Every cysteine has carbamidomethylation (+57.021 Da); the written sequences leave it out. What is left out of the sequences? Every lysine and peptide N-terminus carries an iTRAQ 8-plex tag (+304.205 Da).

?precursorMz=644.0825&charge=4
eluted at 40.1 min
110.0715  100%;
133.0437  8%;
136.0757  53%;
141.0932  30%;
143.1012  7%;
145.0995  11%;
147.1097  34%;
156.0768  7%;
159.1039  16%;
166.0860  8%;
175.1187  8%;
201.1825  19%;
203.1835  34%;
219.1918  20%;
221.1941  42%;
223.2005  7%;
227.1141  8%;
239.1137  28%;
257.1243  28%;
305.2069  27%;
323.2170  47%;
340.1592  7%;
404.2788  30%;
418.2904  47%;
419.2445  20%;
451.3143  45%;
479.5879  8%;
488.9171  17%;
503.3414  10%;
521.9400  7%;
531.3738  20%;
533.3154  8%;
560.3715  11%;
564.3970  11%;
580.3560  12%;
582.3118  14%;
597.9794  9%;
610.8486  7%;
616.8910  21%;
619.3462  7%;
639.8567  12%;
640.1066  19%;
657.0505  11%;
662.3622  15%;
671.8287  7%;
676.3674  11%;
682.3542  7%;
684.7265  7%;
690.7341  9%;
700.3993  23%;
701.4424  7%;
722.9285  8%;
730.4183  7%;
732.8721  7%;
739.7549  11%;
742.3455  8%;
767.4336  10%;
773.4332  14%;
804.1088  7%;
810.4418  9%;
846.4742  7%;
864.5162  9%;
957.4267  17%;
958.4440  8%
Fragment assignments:
* 451.3143 = y1 +K
* 564.3970 = y2 +I
* 864.5162 = y4 +YH
* 610.8486 = y7 2+ +EQV
* 676.3674 = y8 2+ +M
* 404.2788 = b1 +V
* 503.3414 = b2 +V
* 560.3715 = b3 +G
* 110.0715 = H immonium
* 133.0437 = C(cam) immonium
* 136.0757 = Y immonium
Interpretation: VVGEGSGCTAMEQVYHIK
Conf.: high
Next best: none
Elemental formula: C97[13C]14H181N29[15N]2O34S2; Mass error: -8.9 ppm; Backbone bonds with an ion: 8 of 17; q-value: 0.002; Species: Penaeus vannamei

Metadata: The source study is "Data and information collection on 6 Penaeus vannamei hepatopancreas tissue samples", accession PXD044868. Organism of origin: Penaeus vannamei. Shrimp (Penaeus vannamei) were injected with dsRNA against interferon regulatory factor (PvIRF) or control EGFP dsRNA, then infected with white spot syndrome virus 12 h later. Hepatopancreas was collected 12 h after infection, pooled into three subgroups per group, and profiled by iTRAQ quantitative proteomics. Recorded for this sample: material: hepatopancreas; treatment: white spot syndrome virus infection; time: 12 h post infection. The proteins were cleaved with trypsin. The spectra were recorded on Q Exactive HF.